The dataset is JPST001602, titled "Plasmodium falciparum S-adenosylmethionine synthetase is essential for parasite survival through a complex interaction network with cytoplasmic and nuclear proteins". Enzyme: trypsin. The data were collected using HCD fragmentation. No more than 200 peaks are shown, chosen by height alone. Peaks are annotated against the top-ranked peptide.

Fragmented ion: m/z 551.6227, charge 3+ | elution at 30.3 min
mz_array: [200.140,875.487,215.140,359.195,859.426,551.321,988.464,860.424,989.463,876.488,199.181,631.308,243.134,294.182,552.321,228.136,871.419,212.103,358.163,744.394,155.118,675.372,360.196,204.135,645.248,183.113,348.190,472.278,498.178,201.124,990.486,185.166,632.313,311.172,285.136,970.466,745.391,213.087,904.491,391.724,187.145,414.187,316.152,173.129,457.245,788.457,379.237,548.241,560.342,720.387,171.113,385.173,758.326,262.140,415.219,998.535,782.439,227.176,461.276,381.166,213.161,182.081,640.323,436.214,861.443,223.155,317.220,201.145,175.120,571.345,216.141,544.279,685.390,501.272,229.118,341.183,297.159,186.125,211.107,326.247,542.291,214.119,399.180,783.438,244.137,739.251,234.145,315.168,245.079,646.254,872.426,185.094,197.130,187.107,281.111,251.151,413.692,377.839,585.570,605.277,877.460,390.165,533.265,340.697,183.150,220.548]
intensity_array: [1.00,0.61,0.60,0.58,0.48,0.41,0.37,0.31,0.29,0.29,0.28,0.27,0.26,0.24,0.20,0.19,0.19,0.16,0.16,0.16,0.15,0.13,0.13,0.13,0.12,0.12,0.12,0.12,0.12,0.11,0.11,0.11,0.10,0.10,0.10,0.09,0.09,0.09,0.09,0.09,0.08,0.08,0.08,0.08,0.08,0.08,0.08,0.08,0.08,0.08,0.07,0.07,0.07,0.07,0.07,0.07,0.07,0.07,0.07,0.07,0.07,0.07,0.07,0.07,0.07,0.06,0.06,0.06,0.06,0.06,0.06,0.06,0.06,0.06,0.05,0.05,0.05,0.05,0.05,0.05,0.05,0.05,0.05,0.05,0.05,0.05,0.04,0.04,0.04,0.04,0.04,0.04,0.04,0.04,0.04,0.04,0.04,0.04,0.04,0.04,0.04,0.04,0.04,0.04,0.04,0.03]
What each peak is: 262.140 [y2]; 359.195 [y3]; 472.278 [y4]; 571.345 [y5]; 685.390 [y6]; 782.439 [y7]; 391.724 [y7^2+]; 640.323 [y11^2+]; 227.176 [b2]; 871.419 [b7]; 436.214 [b7^2+]; 341.183 [y3-H2O]; 631.308 [y11-H2O^2+]; 199.181 [a2]; 360.196 [y3 iso1]; 783.438 [y7 iso1]; 872.426 [b7 iso1]
Candidate: ILFHNMDPNVIPDK
ID confidence: 99%
PTMs: none
Elemental formula: C75H117N19O21S
Error: +4.3 ppm
Observed mass: 1651.846 Da
Order not shown by the fragments: H4-D7, D13-K14
Probable second peptide in the scan: NISLDVLNSK, 2+, precursor 551.81. Ions: 228.136 [b2]; 234.145 [y2]; 315.168 [b3]; 348.190 [y3]; 461.276 [y4]; 560.342 [y5]; 675.372 [y6]; 788.457 [y7]; 875.487 [y8]